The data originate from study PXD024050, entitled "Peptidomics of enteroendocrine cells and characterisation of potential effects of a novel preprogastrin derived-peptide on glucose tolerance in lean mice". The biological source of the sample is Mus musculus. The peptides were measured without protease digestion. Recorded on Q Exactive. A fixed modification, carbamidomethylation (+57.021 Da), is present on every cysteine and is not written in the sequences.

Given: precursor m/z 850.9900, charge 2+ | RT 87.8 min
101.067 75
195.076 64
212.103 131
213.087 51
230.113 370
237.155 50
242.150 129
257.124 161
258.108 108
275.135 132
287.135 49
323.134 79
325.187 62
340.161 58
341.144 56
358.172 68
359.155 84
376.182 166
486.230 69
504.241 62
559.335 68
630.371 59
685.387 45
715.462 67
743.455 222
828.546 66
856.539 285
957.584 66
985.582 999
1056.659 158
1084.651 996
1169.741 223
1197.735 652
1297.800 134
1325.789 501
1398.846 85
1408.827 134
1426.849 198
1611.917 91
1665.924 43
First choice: AAIFRAILEVLQTQGA
Reliability: 99%
Close rivals: none
Intensity explained: 92%
Protein's organism: Mus musculus
Peak assignments:
101.067 75 unassigned
195.076 64 unassigned
212.103 131 int QT-H2O
213.087 51 unassigned
230.113 370 int QT
237.155 50 unassigned
242.150 129 int LQ
257.124 161 y3-H2O
258.108 108 y3-NH3
275.135 132 y3
287.135 49 int TQG
323.134 79 unassigned
325.187 62 unassigned
340.161 58 unassigned
341.144 56 unassigned
358.172 68 y4-H2O
359.155 84 y4-NH3
376.182 166 y4
486.230 69 y5-H2O
504.241 62 y5
559.335 68 b5
630.371 59 b6
685.387 45 unassigned
715.462 67 a7
743.455 222 b7
828.546 66 a8
856.539 285 b8
957.584 66 a9
985.582 999 b9
1056.659 158 a10
1084.651 996 b10
1169.741 223 a11
1197.735 652 b11
1297.800 134 a12
1325.789 501 b12
1398.846 85 a13
1408.827 134 b13-H2O
1426.849 198 b13
1611.917 91 b15
1665.924 43 unassigned